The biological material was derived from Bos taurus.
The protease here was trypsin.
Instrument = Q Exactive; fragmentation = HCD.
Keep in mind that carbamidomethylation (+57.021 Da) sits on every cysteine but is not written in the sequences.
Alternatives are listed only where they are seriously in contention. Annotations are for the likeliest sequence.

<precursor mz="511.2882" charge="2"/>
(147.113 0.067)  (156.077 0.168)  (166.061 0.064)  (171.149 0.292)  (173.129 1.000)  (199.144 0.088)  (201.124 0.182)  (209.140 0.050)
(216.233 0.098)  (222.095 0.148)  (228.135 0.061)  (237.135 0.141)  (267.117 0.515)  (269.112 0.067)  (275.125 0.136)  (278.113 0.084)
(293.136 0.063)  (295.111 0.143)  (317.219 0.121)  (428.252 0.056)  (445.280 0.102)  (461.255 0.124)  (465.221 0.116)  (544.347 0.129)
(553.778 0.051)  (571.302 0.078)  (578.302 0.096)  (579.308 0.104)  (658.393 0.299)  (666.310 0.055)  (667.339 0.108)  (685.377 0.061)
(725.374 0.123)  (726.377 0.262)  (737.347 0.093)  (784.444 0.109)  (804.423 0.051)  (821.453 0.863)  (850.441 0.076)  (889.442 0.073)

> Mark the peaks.
| m/z | ion |
|---|---|
| 147.113 | y(1) |
| 317.219 | y(3) |
| 445.280 | y(4) |
| 544.347 | y(5) |
| 658.393 | y(6) |
| 821.453 | y(7) |
| 201.124 | b(2) |
| 428.252 | y(4)-NH3 |
| 804.423 | y(7)-NH3 |
| 173.129 | a(2) |
| 228.135 | int(VQ) |
| 278.113 | int(YN) |

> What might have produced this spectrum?
SLYNVQGLK (99%)

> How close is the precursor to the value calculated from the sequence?
Compared with the calculated m/z (511.2875), the error amounts to +1.4 ppm.

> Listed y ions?
y1, y3, y4, y5, y6 and y7.

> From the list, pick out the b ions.
b2.

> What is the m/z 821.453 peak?
The identity of the m/z 821.453 peak is y(7): the last 7 residues (YNVQGLK), charge 1+.